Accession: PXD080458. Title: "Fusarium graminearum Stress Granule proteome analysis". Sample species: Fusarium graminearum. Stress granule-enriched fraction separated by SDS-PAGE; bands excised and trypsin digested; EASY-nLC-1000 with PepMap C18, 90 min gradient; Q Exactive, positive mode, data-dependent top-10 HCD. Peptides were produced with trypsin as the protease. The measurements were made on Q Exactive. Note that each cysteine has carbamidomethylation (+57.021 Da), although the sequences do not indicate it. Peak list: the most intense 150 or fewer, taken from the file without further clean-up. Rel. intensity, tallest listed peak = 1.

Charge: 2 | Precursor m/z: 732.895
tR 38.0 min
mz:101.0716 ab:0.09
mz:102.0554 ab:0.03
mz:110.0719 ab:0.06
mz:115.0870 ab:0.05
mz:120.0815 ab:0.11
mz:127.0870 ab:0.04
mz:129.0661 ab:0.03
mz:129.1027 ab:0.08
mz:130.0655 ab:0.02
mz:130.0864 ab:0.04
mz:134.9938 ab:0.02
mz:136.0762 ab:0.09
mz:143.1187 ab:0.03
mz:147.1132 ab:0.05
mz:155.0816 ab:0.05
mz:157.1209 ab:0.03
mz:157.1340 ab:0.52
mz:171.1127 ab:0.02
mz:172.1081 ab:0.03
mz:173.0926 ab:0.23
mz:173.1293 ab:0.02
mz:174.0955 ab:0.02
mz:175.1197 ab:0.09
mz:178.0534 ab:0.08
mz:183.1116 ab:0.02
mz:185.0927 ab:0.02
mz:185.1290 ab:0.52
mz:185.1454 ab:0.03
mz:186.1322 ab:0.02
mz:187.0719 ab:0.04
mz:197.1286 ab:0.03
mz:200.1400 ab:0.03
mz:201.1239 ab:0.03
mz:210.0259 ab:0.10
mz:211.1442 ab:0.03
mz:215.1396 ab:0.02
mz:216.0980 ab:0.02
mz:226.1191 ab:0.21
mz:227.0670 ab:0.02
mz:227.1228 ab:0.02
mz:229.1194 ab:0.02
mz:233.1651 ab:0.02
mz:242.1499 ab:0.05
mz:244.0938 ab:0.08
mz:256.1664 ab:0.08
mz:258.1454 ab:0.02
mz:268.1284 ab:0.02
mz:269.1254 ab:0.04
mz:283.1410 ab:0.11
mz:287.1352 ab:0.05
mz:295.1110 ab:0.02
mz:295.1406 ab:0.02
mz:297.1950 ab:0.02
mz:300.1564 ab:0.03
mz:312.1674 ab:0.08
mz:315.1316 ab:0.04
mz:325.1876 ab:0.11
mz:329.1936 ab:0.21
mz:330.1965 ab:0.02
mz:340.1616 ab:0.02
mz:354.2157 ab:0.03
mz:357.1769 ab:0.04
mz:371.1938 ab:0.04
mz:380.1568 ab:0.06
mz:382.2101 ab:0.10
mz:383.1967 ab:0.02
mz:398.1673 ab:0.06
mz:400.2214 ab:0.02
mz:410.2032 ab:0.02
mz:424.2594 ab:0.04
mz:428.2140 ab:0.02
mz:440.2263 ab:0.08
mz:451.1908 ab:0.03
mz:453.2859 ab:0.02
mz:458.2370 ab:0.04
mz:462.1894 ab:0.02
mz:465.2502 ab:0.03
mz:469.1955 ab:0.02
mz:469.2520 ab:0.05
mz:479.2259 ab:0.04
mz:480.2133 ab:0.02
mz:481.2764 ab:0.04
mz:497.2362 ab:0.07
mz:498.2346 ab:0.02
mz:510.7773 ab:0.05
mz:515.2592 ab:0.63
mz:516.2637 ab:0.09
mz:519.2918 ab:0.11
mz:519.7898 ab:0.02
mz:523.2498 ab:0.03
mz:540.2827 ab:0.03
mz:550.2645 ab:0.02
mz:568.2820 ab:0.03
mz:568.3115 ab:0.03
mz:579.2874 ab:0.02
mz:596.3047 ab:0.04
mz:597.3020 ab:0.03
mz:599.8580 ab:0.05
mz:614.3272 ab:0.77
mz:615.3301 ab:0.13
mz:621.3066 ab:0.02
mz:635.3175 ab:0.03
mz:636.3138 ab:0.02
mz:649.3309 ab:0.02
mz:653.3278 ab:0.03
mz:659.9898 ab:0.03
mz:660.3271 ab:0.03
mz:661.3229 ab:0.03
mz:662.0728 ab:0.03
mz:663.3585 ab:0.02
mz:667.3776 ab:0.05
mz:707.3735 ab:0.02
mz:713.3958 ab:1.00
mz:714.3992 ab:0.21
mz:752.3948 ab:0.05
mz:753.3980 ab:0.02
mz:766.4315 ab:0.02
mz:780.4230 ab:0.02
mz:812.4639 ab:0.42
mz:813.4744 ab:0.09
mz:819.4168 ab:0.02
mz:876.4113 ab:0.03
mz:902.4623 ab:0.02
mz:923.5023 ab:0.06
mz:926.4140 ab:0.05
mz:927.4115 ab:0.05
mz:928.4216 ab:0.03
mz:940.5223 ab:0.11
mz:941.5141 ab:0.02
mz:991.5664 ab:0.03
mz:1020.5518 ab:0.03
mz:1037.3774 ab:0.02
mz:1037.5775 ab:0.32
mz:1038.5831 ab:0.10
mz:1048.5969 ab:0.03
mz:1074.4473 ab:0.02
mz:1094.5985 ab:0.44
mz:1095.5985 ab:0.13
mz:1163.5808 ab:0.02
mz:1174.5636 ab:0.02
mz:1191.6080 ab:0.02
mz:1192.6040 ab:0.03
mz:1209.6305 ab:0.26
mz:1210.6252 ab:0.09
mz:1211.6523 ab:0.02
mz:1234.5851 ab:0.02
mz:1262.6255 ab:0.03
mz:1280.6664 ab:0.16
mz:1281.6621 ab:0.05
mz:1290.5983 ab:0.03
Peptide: ALADGPQVVVGT[Formyl]PGR - probable, 90%
Modifications: formylation on T12
Elemental formula: C63H105N19O21
Calculated mass: 1463.7732 Da
Matched intensity: 72%
Bond coverage: 12 of 14
From protein: ATP-dependent RNA helicase eIF4A (FUG_LOCUS477295, A0A2H3FMM2)
Residues: 137-151
Taxon: Gibberella zeae
Measured neutral mass: 1463.775 Da
Stretches of unproven order: A1-L2, P13-G14
Fragment assignments:
* 713.40 = y7+
* 614.33 = y6+
* 515.26 = y5+
* 157.13 = a2+
* 185.13 = b2+
* 1094.60 = y11+
* 812.46 = y8+
* 1037.58 = y10+
* 1209.63 = y12+
* 329.19 = y3+
* 226.12 = PQ internal
* 714.40 = y7+ iso1
* 1280.67 = y13+
* 615.33 = y6+ iso1
* 1095.60 = y11+ iso1
* 519.29 = y10++
* 283.14 = GPQ internal
* 940.52 = y9+
* 325.19 = PQV internal
* 1038.58 = y10+ iso1
* 382.21 = GPQV internal
* 101.07 = imm Q
* 1210.63 = y12+ iso1
* 813.47 = y8+ iso1
* 175.12 = y1+
* 516.26 = y5+ iso1
* 312.17 = y3-NH3+
* 244.09 = ADG internal
* 256.17 = b3+
* 440.23 = y4-H2O+
* 923.50 = y9-NH3+
* 398.17 = DGPQ internal
* 510.78 = y10-NH3++
* 1281.66 = y13+ iso1
* 155.08 = GP internal
* 752.39 = b8+
* 424.26 = PQVV internal
* 357.18 = LADG internal
* 187.07 = AD internal
* 458.24 = y4+
* 127.09 = GP-CO internal
* 371.19 = b4+
* 300.16 = LAD internal
* 653.33 = b7+
* 635.32 = b7-H2O+
* 1192.60 = y12-NH3+
* 1020.55 = y10-NH3+
* 428.21 = b5+
* 519.79 = y10++ iso1
* 186.13 = b2+ iso1
* 227.12 = PQ internal iso1
* 753.40 = b8+ iso1
* 330.20 = y3+ iso1
* 410.20 = b5-H2O+
* 400.22 = a5+
* 1191.61 = y12-H2O+
* 383.20 = VGT[Formyl]P internal